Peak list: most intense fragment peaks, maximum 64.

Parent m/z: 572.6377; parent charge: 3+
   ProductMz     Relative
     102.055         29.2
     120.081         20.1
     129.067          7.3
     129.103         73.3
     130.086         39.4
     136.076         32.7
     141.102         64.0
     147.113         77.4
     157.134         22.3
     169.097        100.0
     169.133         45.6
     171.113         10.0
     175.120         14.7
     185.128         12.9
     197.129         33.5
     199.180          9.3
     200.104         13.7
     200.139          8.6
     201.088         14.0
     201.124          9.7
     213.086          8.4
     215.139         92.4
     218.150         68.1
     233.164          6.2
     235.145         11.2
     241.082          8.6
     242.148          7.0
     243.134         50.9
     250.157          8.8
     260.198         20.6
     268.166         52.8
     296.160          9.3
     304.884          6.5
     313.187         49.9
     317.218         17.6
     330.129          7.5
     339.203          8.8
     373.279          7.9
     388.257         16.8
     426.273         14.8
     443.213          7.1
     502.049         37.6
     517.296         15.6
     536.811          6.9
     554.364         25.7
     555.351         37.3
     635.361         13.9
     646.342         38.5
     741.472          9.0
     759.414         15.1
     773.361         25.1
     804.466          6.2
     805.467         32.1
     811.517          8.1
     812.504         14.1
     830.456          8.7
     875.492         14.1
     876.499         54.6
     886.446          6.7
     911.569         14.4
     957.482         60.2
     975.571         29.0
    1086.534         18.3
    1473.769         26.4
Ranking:
1. LENMRELAIEEAVAK (99%)
PTMs: none
Chemical formula: C73H126N20O25S
Monoisotopic mass: 1714.8924 Da
Precursor mass error: -0.6 ppm
Explained intensity: 42%
Backbone bonds with an ion: 10 of 14
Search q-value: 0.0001
From protein: Uncharacterized protein YpbS (ypbS, P54160)
Position in protein: 25-39
Taxon: Bacillus subtilis
Observed mass: 1714.891 Da
Residues the ladder does not order: L1-E2, N3-E6
Labelled peaks: 147.113 y1, 218.150 y2, 317.218 y3, 388.257 y4, 517.296 y5, 646.342 y6, 830.456 y8, 1473.769 y13, 243.134 b2, 773.361 b6, 886.446 b7, 957.482 b8, 129.103 y1-H2O, 130.086 y1-NH3, 200.139 y2-H2O, 201.124 y2-NH3, 215.139 a2, 242.148 int AVA, 330.129 int EEA, 443.213 int AIEE, 102.055 immonium E

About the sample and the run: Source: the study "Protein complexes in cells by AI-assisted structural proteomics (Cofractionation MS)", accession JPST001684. The sample originates from Bacillus subtilis subsp. subtilis str. 168. Sample conditions: strain: 168. The sample was digested using trypsin. Acquired on Q Exactive.